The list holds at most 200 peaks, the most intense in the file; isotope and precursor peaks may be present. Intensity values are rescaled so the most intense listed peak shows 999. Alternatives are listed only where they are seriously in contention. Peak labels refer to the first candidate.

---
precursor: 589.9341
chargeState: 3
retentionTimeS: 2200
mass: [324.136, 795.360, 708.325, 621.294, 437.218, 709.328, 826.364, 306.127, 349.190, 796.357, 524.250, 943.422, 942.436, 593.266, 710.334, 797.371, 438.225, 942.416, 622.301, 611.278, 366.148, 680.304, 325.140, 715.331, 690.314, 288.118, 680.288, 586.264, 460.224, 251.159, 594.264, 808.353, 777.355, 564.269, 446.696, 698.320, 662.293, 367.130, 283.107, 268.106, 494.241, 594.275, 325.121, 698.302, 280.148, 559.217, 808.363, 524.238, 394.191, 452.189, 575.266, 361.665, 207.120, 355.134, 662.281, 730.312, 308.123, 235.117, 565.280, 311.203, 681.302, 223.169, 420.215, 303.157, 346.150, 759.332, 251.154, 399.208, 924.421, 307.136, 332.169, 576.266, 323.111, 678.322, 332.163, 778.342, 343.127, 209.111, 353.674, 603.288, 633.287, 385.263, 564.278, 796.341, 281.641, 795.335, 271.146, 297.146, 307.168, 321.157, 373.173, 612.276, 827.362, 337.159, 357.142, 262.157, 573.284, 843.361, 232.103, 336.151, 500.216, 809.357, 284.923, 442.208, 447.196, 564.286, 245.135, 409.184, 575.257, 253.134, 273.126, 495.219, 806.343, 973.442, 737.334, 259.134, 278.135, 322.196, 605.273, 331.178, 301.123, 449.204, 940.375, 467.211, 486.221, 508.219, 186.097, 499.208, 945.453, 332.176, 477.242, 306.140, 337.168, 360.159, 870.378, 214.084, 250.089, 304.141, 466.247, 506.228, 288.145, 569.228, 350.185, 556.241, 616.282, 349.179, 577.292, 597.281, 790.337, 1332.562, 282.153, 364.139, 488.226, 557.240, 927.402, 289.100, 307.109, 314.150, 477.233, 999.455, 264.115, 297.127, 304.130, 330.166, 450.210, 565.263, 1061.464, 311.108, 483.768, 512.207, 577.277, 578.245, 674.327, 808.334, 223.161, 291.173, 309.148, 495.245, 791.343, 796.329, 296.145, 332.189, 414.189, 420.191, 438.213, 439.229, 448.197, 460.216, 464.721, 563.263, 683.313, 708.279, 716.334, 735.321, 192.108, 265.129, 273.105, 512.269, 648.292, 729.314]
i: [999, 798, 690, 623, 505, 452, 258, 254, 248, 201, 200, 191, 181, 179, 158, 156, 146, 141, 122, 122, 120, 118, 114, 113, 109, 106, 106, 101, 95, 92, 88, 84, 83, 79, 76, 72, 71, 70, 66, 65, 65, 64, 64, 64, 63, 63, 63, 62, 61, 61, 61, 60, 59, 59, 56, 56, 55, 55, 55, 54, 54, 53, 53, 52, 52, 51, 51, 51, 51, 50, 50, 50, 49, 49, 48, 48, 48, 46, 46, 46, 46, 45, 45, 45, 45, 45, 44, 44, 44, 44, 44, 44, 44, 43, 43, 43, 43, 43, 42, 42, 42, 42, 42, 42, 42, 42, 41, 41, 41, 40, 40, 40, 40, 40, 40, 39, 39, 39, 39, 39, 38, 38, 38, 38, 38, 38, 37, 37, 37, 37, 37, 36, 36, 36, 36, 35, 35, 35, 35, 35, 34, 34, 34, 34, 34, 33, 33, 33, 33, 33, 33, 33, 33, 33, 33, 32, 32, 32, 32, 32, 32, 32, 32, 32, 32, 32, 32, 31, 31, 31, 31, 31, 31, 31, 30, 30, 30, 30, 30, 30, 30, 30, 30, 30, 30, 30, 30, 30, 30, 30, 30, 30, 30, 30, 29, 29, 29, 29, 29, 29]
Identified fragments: 262.157 y2; 306.140 b6++; 324.136 b3; 325.140 b3 13C; 331.178 y3-H2O; 332.163 y3-NH3; 346.150 y7-NH3++; 349.179 y3; 437.218 b4; 438.225 b4 13C; 439.229 b4 13C2; 460.224 y4-NH3; 477.242 y4; 506.228 b5-H2O; 524.250 b5; 564.278 y5; 593.266 b6-H2O; 594.264 b6-H2O 13C; 603.288 y6-H2O; 611.278 b6; 612.276 b6 13C; 621.294 y6; 622.301 y6 13C; 680.304 b7-H2O; 681.302 b7-H2O 13C; 690.314 y7-H2O; 698.302 b7; 708.325 y7; 709.328 y7 13C; 710.334 y7 13C2; 777.355 y8-H2O; 778.342 y8-NH3; 795.360 y8; 796.357 y8 13C; 808.363 b8-H2O; 826.364 b8; 827.362 b8 13C; 924.421 y9-H2O; 942.436 y9; 973.442 b9
Candidate sequences: {"DAHLSSSQFSSGSQSSR": 0.99}
Chemical formula: C70H110N24O30 | Share of listed intensity explained: 47% | Bond coverage: 13 of 16 | Observed mass: 1766.780 Da

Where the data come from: Experimental condition: organism: adeno-associated virus (recombinant vector); strain: AAV serotype 5; material: purified recombinant AAV vector preparation. The proteins were cleaved with Asp-N. Analysis was carried out on timsTOF fleX MALDI-2.